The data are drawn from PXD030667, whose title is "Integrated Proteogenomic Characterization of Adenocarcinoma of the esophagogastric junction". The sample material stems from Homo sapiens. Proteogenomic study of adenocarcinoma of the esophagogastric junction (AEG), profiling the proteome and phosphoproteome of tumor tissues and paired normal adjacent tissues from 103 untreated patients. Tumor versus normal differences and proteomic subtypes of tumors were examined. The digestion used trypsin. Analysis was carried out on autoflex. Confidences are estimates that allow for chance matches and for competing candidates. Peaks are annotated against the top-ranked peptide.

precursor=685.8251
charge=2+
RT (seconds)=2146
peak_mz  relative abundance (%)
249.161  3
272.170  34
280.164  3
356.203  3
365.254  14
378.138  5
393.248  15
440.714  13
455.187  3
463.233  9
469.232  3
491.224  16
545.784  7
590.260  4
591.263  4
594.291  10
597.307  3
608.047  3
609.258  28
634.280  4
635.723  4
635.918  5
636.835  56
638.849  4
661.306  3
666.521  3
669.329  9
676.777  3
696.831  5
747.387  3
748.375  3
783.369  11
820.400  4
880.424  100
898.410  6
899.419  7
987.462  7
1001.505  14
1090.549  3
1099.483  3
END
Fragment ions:
880.424	y10+
636.835	p-H3PO4++
272.170	y2+
491.224	b4+
393.248	b4-H3PO4+
1001.505	b12-H3PO4+
440.714	y10++
783.369	y9+
669.329	y7+
545.784	y12++
378.138	b3+
1090.549	y12+
1099.483	b12+
280.164	b3-H3PO4+
Peptide call: LS(ph)PLPGGPGAGDPR - 0.90
Modified residues: phosphorylation on S2; Molecular formula: C56H92N17O21P; Monoisotopic mass: 1369.6391 Da; Error: -2.5 ppm; Explained intensity: 66%; Bond coverage: 6 of 13; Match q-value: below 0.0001; Protein match: NGFI-A-binding protein 2 (NAB2, Q15742); Protein's organism: Homo sapiens; Measured neutral mass: 1369.636 Da